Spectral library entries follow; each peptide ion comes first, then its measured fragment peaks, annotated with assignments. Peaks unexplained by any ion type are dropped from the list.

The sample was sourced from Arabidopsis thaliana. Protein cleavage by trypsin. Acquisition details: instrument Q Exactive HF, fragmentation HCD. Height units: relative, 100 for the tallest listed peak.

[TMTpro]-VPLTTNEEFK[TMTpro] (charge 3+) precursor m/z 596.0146
102.056	10	imm. E
120.081	26	imm. F
216.098	13	int. TN
226.083	6	int. NE-H2O
244.093	6	int. NE
305.214	27	whole tag
376.288	17	a1
404.283	100	b1
451.320	77	y1
586.424	5	a3
598.389	36	y2
614.421	27	b3
697.457	7	b4-H2O
715.468	9	b4
727.432	8	y3
ID confidence: very strong

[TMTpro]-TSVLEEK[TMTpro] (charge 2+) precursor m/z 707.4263
305.214	89	whole tag
406.262	40	b1
451.320	100	y1
564.365	17	a3
580.363	29	y2
592.364	39	b3
705.447	33	b4
709.405	25	y3
822.489	24	y4
834.490	28	b5
963.531	19	b6
ID confidence: very strong